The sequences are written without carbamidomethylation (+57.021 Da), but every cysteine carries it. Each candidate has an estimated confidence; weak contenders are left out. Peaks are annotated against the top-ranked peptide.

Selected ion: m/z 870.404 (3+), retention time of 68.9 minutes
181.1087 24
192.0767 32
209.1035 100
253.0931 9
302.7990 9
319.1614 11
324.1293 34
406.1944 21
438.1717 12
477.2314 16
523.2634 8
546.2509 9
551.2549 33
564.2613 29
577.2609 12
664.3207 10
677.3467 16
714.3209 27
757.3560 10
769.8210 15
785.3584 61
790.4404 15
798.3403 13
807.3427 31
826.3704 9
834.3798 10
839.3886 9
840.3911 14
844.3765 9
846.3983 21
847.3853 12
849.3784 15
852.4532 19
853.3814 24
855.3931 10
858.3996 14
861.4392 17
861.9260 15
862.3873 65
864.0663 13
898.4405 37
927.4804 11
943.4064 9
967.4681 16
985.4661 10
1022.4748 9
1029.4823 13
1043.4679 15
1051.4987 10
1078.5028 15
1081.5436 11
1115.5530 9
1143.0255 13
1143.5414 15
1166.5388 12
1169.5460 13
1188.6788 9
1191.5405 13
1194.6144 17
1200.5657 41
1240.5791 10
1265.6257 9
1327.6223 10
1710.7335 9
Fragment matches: none
Peptide call: none found
Precursor neutral mass: 2608.190 Da

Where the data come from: Source organism: Mus musculus. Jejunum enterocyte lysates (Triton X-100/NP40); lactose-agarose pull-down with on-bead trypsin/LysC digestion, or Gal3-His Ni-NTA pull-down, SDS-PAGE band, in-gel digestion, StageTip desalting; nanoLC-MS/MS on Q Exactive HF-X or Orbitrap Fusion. The sample: strain: C57BL/6; material: jejunum enterocytes. The enzyme used for digestion was trypsin. Fragmentation by HCD.